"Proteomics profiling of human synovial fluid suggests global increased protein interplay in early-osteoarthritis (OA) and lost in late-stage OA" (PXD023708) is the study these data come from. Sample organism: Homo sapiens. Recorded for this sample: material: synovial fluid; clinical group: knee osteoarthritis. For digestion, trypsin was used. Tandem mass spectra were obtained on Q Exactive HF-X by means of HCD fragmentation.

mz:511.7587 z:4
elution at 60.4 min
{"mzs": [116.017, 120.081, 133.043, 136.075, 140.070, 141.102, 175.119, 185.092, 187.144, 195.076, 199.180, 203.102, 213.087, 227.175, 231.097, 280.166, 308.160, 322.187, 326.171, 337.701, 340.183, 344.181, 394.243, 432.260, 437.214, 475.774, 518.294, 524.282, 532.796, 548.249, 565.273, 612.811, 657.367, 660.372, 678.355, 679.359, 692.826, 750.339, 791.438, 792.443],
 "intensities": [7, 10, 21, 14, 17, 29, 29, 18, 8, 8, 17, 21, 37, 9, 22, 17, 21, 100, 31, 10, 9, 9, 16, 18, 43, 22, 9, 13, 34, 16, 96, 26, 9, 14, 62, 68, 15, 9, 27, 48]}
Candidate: K(cam)VFLDC(cam)C(cam)NYITELRR [55%]; else (cam)-KVFLDC(cam)C(cam)NYITELRR [20%]
Measured neutral mass: 2043.006 Da
Peak annotations for the first candidate: 120.081: immonium F; 133.043: immonium C(cam); 136.075: immonium Y; 175.119: y1+; 326.171: internal ITE-H2O; 337.701: y5++; 344.181: internal ITE; 394.243: y6++; 432.260: b3+; 475.774: y7++; 524.282: y8-NH3++; 532.796: y8++; 612.811: y9++; 657.367: y5-NH3+; 660.372: b5+; 692.826: y10++; 750.339: y11++